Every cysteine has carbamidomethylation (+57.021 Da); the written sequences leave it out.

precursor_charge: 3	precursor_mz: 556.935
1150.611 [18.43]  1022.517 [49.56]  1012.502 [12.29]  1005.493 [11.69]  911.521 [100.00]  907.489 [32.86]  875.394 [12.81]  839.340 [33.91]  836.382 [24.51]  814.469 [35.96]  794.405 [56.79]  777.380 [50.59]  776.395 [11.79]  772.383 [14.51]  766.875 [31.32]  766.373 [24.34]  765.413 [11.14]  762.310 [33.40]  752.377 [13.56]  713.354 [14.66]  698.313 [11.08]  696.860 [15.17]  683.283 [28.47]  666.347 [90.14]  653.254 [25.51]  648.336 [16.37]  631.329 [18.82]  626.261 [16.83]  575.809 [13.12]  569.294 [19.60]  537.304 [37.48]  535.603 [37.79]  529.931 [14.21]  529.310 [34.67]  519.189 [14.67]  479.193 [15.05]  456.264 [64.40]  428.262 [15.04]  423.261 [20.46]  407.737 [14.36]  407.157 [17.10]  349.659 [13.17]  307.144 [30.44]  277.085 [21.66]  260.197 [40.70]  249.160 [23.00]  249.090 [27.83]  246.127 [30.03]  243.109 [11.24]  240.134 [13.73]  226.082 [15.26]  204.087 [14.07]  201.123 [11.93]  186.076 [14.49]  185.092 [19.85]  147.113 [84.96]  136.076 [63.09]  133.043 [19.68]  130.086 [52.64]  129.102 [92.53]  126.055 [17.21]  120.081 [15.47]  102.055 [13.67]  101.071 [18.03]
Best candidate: M(ox)ENQKDLQENYLK (confidence 0.99)
PTMs: oxidation on M1
Monoisotopic mass: 1667.7825 Da
Intensity explained: 56%
Residues the ladder does not order: M1-E2, N3-Q4
Interpreted peaks:
  101.071 Q immonium
  102.055 E immonium
  129.102 y1-H2O
  130.086 y1-NH3
  136.076 Y immonium
  147.113 y1
  243.109 internal NQ
  249.090 a2
  260.197 y2
  277.085 b2
  407.157 internal ENY
  423.261 y3
  519.189 b4
  535.603 p-CH4SO³⁺
  537.304 y4
  575.809 y9²⁺
  631.329 y10-NH3²⁺
  648.336 y5-H2O
  666.347 y5
  696.860 y11²⁺
  698.313 b6-CH4SO
  752.377 y12-H2O²⁺
  762.310 b6
  776.395 y6-H2O
  777.380 y6-NH3
  794.405 y6
  875.394 b7
  907.489 y7
  1005.493 y8-NH3
  1022.517 y8
  1150.611 y9

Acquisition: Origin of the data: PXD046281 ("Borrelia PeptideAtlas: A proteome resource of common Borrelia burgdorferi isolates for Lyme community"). Biological source: Borreliella burgdorferi. Sample conditions: run type: fraction series; strain: B31-5A4; extract: total proteome, high pH reversed-phase fractionation; fraction: fraction 8.